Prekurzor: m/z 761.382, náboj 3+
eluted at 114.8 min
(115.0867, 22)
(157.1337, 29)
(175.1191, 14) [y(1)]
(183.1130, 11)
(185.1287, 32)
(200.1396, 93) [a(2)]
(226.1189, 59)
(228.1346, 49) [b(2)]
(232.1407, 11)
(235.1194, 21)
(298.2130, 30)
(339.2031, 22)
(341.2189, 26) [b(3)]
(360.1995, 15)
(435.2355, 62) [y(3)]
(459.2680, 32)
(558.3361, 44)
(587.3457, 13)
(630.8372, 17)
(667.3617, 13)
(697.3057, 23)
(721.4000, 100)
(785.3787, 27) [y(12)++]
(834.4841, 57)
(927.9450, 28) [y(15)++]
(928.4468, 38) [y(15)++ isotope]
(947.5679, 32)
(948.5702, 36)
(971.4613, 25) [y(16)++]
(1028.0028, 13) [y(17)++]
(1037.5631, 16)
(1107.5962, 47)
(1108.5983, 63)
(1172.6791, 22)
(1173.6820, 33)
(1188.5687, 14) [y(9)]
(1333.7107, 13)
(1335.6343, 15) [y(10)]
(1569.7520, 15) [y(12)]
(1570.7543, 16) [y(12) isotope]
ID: NLLSPSTPHFFNTLYDPYR
Reliability: highly likely
Other contenders: none found
Modifications: none
Elemental formula: C107H152N26O30
Explained intensity: 35%
Bonds covered: 8 of 18
Measured neutral mass: 2281.124 Da

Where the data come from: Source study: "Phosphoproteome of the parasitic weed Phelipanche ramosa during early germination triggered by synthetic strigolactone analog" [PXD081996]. Digestion of the proteins employed trypsin. Precursors were fragmented using HCD; instrument: Orbitrap Exploris 240.